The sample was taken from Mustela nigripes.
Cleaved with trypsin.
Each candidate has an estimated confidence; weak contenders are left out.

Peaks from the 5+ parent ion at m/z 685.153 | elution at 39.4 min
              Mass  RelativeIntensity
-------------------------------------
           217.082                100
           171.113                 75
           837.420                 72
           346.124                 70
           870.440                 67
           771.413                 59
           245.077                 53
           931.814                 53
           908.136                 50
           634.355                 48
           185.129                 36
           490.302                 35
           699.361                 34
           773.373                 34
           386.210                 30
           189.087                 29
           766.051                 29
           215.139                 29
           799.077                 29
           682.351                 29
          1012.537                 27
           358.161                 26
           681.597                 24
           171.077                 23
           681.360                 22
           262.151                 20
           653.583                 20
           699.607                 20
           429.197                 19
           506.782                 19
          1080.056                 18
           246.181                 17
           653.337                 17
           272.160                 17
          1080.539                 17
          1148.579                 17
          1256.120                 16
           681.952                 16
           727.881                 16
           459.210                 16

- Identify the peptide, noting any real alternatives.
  {"GLTDELALVDVHEDKLKGETMDLQHGSPFVK": "very high, 99%"}

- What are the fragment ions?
  246.18 y2 | 490.30 y4 | 634.36 y6 | 771.41 y7 | 386.21 y7^2 | 506.78 y9^2 | 773.37 y14^2 | 837.42 y15^2 | 1080.06 y19^2 | 1148.58 y20^2 | 766.05 y20^3 | 799.08 y21^3 | 870.44 y23^3 | 908.14 y24^3 | 931.81 y25^3 | 171.11 b2 | 272.16 b3 | 185.13 internal LA | 189.09 internal TD-CO | 215.14 internal LT | 217.08 internal TD | 245.08 internal DE | 346.12 internal TDE | 358.16 internal DEL | 429.20 internal DELA | 459.21 internal LTDE

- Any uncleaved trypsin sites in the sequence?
  Count: 2. Location: after K15 and K17.

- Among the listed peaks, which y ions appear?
  y2, y4, y6, y7, y9, y14, y15, y19, y20, y21, y23, y24 and y25.

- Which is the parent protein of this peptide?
  L-lactate dehydrogenase (LOC101686916, A0A8U0NHL0, Mustela putorius), residues 86 to 116.